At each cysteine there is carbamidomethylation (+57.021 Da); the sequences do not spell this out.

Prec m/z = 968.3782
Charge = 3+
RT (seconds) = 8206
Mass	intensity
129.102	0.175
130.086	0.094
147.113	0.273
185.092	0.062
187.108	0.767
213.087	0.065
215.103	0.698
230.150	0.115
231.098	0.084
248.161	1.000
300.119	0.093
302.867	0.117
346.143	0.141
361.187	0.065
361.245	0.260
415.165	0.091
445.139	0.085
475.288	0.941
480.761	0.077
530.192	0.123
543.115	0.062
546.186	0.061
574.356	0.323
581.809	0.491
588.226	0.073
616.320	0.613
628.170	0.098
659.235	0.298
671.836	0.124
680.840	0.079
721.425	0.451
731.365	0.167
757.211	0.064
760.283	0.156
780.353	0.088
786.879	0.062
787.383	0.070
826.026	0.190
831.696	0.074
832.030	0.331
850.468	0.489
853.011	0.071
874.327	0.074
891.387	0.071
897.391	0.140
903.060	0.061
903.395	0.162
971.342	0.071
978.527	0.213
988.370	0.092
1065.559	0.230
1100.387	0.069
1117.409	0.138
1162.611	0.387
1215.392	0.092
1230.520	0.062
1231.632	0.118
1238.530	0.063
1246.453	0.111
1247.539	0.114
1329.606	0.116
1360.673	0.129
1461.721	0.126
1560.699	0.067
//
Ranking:
1) DVMS(ph)DETNNEETES(ph)PSQEFVNITK, firm, 98%
Elemental formula: C112H177N29O55P2S; Calculated mass: 2902.1141 Da; Mass error: -0.4 ppm; Matched intensity: 83%; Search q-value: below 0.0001; Protein match: Microtubule-associated protein 1B (MAP1B, P46821); Neutral mass: 2902.113 Da
Labelled peaks: 147.113 (y1 +K), 248.161 (y2 +T), 361.245 (y3 +I), 475.288 (y4 +N), 574.356 (y5 +V), 721.425 (y6 +F), 850.468 (y7 +E), 978.527 (y8 +Q), 1065.559 (y9 +S), 1162.611 (y10 +P), 581.809 (y10++), 1329.606 (y11 +S(ph)), 780.353 (y13++ +TE), 215.103 (b2 +DV), 346.143 (b3 +M), 628.170 (b5 +S(ph)D), 757.211 (b6 +E), 1215.392 (b10), 129.102 (y1-H2O), 130.086 (y1-NH3), 230.150 (y2-H2O), 480.761 (y8-H2O++), 1231.632 (y11-H3PO4), 616.320 (y11-H3PO4++), 1360.673 (y12-H3PO4), 680.840 (y12-H3PO4++), 1461.721 (y13-H3PO4), 731.365 (y13-H3PO4++), 1230.520 (y21-H3PO4++), 415.165 (b4-H3PO4), 530.192 (b5-H3PO4), 659.235 (b6-H3PO4), 760.283 (b7-H3PO4), 874.327 (b8-H3PO4), 988.370 (b9-H3PO4), 1117.409 (b10-H3PO4), 1246.453 (b11-H3PO4), 187.108 (a2), 185.092 (internal-PS), 213.087 (internal-ET-H2O), 231.098 (internal-ET), 361.187 (internal-FVN), 543.115 (internal-MS(ph)DE)

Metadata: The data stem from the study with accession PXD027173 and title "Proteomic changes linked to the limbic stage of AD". Organism: Homo sapiens. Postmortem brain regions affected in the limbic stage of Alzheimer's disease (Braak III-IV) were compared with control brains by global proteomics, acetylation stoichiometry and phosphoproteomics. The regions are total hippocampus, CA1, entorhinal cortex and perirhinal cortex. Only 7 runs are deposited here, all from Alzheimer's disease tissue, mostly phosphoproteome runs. Recorded for this sample: material: brain tissue, entorhinal cortex; clinical group: Alzheimer's disease (Braak stage III-IV); extract: Fe(III)-IMAC phosphopeptide enrichment. Proteins were proteolysed with trypsin. The mass spectrometer used was Q Exactive HF, with HCD as the fragmentation method.